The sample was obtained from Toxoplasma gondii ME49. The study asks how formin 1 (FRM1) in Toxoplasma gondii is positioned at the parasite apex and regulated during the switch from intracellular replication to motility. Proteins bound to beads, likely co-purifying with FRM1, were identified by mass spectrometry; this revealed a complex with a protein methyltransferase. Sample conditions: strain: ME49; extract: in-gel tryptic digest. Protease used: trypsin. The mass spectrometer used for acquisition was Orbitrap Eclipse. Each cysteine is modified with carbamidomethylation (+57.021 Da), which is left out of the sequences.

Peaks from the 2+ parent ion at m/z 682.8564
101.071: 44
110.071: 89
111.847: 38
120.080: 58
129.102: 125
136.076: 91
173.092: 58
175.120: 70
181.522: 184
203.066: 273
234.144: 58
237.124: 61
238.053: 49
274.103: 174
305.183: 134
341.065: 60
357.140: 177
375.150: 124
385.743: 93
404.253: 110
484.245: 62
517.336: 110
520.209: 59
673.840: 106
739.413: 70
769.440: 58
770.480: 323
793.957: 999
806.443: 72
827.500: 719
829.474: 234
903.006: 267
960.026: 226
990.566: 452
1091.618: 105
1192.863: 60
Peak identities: y2 (234.144) | y3 (305.183) | y4 (404.253) | y5 (517.336) | y8 (770.480) | y8^2 (385.743) | y9 (827.500) | y10 (990.566) | y11 (1091.618) | b2 (203.066) | b3 (274.103) | b4 (375.150) | y1-H2O (129.102) | b4-H2O (357.140) | b5-H2O (520.209) | int. AT (173.092) | imm. Y (136.076)
Matches: {"SDATYGPGVLVASK": "99%"}
Modifications: none | Precursor mass error: -0.1 ppm | Share of listed intensity explained: 53% | Bonds covered: 9 of 13 | Neutral mass: 1363.698 Da